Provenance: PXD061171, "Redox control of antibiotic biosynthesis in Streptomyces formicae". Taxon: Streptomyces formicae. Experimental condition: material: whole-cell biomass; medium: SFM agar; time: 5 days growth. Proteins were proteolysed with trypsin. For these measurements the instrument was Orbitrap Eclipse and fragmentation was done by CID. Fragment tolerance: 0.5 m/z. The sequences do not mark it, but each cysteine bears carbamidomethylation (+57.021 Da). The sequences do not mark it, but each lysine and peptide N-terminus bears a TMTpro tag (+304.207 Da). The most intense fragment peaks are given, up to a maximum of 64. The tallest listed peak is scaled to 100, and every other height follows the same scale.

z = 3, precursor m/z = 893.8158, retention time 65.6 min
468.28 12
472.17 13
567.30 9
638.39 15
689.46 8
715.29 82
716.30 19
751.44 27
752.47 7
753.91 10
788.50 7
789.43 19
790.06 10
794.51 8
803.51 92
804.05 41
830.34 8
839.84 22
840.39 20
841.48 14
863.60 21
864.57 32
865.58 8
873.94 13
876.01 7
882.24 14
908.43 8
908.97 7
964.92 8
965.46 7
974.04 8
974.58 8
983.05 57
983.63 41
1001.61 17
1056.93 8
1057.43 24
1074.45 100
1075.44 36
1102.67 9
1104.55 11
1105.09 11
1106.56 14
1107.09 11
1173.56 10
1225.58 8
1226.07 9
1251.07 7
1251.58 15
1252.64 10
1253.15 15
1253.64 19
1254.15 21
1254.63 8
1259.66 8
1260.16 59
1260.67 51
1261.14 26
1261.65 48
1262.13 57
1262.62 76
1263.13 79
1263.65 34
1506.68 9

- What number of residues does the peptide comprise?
  The peptide has 17 residues.

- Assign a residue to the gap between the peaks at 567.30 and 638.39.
  Subtraction gives 71.09, which matches the residue mass of alanine (A) (71.04).

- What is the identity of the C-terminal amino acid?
  Arginine (R)

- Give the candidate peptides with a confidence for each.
  * YVALIHTAKPFDNEHCR (99%)

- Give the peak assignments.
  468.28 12 b1+
472.17 13 y3+
567.30 9 b2+
638.39 15 b3+
689.46 8 unassigned
715.29 82 y5+
716.30 19 y5+ iso1
751.44 27 b4+
752.47 7 b4+ iso1
753.91 10 y9++
788.50 7 unassigned
789.43 19 y10++
790.06 10 unassigned
794.51 8 b9-H2O++
803.51 92 b9++
804.05 41 unassigned
830.34 8 y6+
839.84 22 y11++
840.39 20 unassigned
841.48 14 unassigned
863.60 21 unassigned
864.57 32 b5+
865.58 8 b5+ iso1
873.94 13 unassigned
876.01 7 unassigned
882.24 14 unassigned
908.43 8 y12++
908.97 7 unassigned
964.92 8 y13++
965.46 7 unassigned
974.04 8 b12-H2O++
974.58 8 unassigned
983.05 57 b12++
983.63 41 unassigned
1001.61 17 b6+
1056.93 8 y15++
1057.43 24 unassigned
1074.45 100 y8+
1075.44 36 y8+ iso1
1102.67 9 b7+
1104.55 11 b14++
1105.09 11 unassigned
1106.56 14 y16++
1107.09 11 unassigned
1173.56 10 b8+ or b15++
1225.58 8 unassigned
1226.07 9 unassigned
1251.07 7 unassigned
1251.58 15 unassigned
1252.64 10 unassigned
1253.15 15 unassigned
1253.64 19 b16++
1254.15 21 unassigned
1254.63 8 unassigned
1259.66 8 unassigned
1260.16 59 unassigned
1260.67 51 unassigned
1261.14 26 unassigned
1261.65 48 unassigned
1262.13 57 unassigned
1262.62 76 unassigned
1263.13 79 unassigned
1263.65 34 unassigned
1506.68 9 y9+

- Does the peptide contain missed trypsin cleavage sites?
  None.